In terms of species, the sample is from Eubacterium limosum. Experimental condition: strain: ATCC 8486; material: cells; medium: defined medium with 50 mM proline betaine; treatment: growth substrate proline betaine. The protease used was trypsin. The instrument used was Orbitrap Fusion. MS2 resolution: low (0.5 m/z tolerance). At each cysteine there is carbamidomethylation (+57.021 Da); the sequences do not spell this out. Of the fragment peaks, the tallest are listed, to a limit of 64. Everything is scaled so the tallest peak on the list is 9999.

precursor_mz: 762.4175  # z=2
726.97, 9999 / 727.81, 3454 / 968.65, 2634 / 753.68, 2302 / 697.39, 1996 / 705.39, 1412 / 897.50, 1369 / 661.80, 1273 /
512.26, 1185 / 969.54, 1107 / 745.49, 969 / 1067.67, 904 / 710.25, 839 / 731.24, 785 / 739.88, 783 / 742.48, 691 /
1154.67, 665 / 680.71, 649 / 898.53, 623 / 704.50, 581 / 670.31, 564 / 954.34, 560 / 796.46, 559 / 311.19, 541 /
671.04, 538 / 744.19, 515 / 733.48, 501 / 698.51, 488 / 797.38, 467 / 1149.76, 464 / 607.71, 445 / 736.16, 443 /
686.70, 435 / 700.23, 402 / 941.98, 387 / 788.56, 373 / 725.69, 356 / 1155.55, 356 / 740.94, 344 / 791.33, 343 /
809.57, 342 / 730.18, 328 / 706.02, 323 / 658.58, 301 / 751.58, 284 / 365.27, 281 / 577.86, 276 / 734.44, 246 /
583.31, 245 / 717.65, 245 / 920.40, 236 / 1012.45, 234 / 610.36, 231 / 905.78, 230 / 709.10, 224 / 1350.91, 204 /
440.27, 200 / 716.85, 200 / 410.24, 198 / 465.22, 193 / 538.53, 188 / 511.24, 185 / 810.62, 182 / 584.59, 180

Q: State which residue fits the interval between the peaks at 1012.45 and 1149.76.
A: Gap: 137.31 | Match: histidine (H) | Residue mass: 137.06

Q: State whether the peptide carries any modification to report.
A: No modification to report.

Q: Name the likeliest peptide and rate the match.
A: {"ALGQSVATVNAHLSR": "99%"}

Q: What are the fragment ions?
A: 440.27: b5-17; 512.26: y4; 577.86: y11(2+); 583.31: y5; 610.36: b7-17; 697.39: y6; 698.51: y6+i; 726.97: y14(2+); 753.68: prec-18(2+); 796.46: y7; 809.57: b9-18; 810.62: b9-18+i; 897.50: y8; 898.53: y8+i; 968.65: y9; 969.54: y9+i; 1012.45: b11; 1067.67: y10; 1149.76: b12; 1154.67: y11; 1155.55: y11+i